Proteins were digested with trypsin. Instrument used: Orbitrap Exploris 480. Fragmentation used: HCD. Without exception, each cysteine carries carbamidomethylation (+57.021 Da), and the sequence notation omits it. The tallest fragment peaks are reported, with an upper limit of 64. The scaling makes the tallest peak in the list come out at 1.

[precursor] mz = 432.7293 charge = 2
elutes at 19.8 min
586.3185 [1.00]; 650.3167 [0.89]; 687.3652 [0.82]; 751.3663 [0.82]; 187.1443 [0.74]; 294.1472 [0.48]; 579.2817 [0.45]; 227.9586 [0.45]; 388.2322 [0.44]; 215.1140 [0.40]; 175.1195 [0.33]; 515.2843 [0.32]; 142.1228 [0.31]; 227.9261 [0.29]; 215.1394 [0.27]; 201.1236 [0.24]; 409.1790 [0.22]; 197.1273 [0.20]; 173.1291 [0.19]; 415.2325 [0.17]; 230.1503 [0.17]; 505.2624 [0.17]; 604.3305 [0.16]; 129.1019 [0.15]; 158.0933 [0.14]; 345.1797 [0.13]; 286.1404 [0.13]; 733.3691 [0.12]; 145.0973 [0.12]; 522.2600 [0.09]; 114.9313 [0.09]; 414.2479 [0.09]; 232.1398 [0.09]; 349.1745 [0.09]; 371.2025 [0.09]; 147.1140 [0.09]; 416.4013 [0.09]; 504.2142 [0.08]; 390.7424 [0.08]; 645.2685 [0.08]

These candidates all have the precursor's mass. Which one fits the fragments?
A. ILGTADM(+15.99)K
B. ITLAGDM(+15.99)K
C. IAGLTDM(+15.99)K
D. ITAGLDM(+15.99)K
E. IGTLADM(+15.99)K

Candidate D, ITAGLDM(+15.99)K.

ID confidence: near certain
Fragment assignments: y1-H2O+ at 129.1019, y1+ at 147.1140, a2+ at 187.1443, b2-H2O+ at 197.1273, b2+ at 215.1394, y2-CH4SO+ at 230.1503, GLD internal at 286.1404, y2+ at 294.1472, y3-CH4SO+ at 345.1797, y3+ at 409.1790, y5-CH4SO+ at 515.2843, y4+ at 522.2600, y5+ at 579.2817, y6-CH4SO+ at 586.3185, y6+ at 650.3167, y7-CH4SO+ at 687.3652, y7+ at 751.3663